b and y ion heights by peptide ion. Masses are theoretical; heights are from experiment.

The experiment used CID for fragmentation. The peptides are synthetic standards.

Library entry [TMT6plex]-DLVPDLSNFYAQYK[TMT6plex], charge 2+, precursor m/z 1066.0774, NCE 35
345.197 24 b1
376.276 5 y1
458.281 39 b2
539.339 9 y2
557.350 67 b3
667.398 7 y3
738.435 11 y4
739.380 4 y10++
769.429 38 b5
787.906 3 y11++
882.513 6 b6
901.498 11 y5
969.545 2 b7
1048.567 8 y6
1083.588 3 b8
1162.609 6 y7
1230.657 4 b9
1249.641 13 y8
1362.725 35 y9
1393.720 5 b10
1464.757 4 b11
1477.752 2 y10
1574.805 100 y11
1592.816 3 b12
1673.874 5 y12
1755.879 3 b13
1786.958 4 y13

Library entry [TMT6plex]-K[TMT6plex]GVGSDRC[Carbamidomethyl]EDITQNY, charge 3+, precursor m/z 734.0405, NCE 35
296.124 9 y2
372.263 5 b3++
501.803 45 b6++
579.853 5 b7++
587.428 18 b1
659.869 5 b8++
724.390 9 b9++
781.904 73 b10++
838.446 64 b11++
888.969 45 b12++
952.999 100 b13++
1002.598 9 b6
1010.020 50 b14++
1198.516 9 y9

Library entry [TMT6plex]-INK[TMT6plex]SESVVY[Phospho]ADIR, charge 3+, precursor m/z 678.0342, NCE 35
288.203 24 y2
407.781 1 b3++
515.818 6 b5++
559.335 4 b6++
608.869 6 b7++
658.403 7 b8++
779.918 4 b9++
814.555 1 b3
815.436 3 b10++
816.365 1 y6
845.424 2 y12++
872.950 100 b11++
929.492 3 b12++
1002.466 2 y8

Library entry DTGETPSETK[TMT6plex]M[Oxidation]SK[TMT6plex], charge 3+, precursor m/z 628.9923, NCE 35
217.082 1 b2
376.276 3 y1
403.146 3 b4
463.308 3 y2
484.304 5 y4++
504.194 13 b5
534.828 11 y5++
599.349 2 y6++
601.246 7 b6
610.343 9 y3
638.317 1 b10++
642.865 4 y7++
691.392 100 y8++
711.835 1 b11++
741.916 40 y9++
755.351 2 b12++
806.437 2 y10++
817.321 2 b8
834.948 9 y11++

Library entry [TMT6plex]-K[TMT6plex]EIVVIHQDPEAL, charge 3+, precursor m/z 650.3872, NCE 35
358.739 3 b2++
415.281 2 b3++
429.234 16 y4
464.815 2 b4++
514.349 7 b5++
544.261 2 y5
570.891 14 b6++
639.421 6 b7++
703.450 15 b8++
760.964 100 b9++
809.379 2 y7
874.011 4 b11++
909.530 4 b12++
1027.692 2 b5
1140.776 3 b6

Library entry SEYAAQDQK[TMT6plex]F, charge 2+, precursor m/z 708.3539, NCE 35
217.082 2 b2
380.145 13 b3
447.748 2 y5++
451.182 11 b4
483.266 5 y6++
518.785 6 y7++
522.219 16 b5
523.344 26 y2
600.317 30 y8++
625.814 100 b9++
650.278 12 b6
651.403 22 y3
664.838 6 y9++
765.305 12 b7
766.430 43 y4
893.364 10 b8
894.488 42 y5
965.525 37 y6
1036.562 14 y7
1199.626 1 y8